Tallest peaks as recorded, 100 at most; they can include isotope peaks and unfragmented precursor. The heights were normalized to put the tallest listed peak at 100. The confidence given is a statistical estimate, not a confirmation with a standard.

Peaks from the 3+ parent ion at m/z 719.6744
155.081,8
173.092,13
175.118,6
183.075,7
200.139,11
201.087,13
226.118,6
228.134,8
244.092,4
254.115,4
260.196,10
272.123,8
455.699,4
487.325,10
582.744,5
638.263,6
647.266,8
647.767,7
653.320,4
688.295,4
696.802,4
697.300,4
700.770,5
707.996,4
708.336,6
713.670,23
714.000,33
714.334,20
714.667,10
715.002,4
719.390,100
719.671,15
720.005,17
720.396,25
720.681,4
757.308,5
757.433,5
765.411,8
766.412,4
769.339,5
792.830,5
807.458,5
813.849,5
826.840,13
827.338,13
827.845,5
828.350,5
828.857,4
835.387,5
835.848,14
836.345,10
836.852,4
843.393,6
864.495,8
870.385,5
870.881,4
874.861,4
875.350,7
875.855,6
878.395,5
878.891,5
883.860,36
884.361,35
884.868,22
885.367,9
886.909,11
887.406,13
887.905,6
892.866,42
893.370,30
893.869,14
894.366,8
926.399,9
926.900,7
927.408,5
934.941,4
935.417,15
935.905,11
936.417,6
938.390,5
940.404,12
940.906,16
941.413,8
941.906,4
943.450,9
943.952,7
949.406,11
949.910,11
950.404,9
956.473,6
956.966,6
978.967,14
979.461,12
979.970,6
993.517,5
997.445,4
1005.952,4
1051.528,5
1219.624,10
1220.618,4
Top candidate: EAALSNNSIPEEVYDNLIK with a potassium ion in place of a proton (+37.956 Da) (unlocalised)
Certainty: strong, 90%
From protein: Oligopeptidase F (BATR1942_03410, A0ABM5LV82)
Residues: 323-341
Taxon: Bacillus atrophaeus
Measured neutral mass: 2156.001 Da
Explained peaks:
173.092: a(2)+
183.075: b(2)-H2O+
201.087: b(2)+
254.115: b(3)-H2O+
260.196: y(2)+
272.123: b(3)+
487.325: y(4)+
713.670: precursor-H2O+++
714.000: precursor-H2O+++ M+1
714.334: precursor-H2O+++ M+2
714.667: precursor-H2O+++ M+3
719.671: precursor+++
720.005: precursor+++ M+1
765.411: y(6)+
766.412: y(6)+ M+1
769.339: b(8)-H2O+
843.393: y(14)++
864.495: y(7)+
878.395: y(15)-NH3++
878.891: y(15)-NH3++ M+1
886.909: y(15)++
887.406: y(15)++ M+1
887.905: y(15)++ M+2
934.941: y(16)-NH3++
943.450: y(16)++
943.952: y(16)++ M+1
978.967: y(17)++
979.461: y(17)++ M+1
979.970: y(17)++ M+2
993.517: y(8)+

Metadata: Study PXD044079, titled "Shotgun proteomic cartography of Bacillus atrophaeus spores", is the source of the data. This sample is of Bacillus atrophaeus ATCC 9372 origin. The sample: strain: ATCC 9372; material: spores; extract: SDS-PAGE single band, trypsin digest. The peptides result from digestion with trypsin. The data come from Q Exactive HF.